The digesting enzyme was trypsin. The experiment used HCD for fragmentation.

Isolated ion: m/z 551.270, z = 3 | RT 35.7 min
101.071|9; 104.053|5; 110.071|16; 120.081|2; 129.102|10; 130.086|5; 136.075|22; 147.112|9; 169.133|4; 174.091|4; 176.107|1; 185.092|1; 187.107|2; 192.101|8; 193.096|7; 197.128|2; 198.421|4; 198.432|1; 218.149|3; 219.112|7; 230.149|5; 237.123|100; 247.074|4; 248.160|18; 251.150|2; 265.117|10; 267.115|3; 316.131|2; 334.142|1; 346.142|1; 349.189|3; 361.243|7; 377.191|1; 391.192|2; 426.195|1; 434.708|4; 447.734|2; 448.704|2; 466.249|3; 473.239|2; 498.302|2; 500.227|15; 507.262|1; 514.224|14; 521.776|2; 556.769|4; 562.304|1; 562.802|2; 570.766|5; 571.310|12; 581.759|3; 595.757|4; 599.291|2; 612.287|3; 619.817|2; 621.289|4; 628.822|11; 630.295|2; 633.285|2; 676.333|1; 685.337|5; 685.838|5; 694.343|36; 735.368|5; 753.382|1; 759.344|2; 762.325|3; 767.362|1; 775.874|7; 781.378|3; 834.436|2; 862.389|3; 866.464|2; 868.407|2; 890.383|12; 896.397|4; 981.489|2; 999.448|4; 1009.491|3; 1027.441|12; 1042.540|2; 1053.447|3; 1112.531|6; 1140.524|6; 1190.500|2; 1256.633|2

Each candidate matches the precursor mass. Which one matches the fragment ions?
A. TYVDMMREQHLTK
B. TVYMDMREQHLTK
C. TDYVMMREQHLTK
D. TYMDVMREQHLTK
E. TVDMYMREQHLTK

The answer is TYMDVMREQHLTK, option D. Per candidate, the matched b and y ions number 9 for A, 7 for B, 7 for C, 12 for D and 7 for E.

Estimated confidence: firm, 99%
Annotated peaks:
mz,ion
147.11,y1 +K
248.16,y2 +T
361.24,y3 +L
498.30,y4 +H
1042.54,y8
521.78,y8++
571.31,y9++ +V
1256.63,y10 +D
628.82,y10++
694.34,y11++ +M
775.87,y12++ +Y
265.12,b2 +TY
129.10,y1-H2O
130.09,y1-NH3
230.15,y2-H2O
562.30,y9-H2O++
619.82,y10-H2O++
685.34,y11-H2O++
767.36,y12-NH3++
237.12,a2
247.07,MD internal
251.15,HL internal
346.14,MDV internal
101.07,immonium Q
104.05,immonium M
110.07,immonium H
136.08,immonium Y
562.80,y9-H2O++ M+1
685.84,y11-H2O++ M+1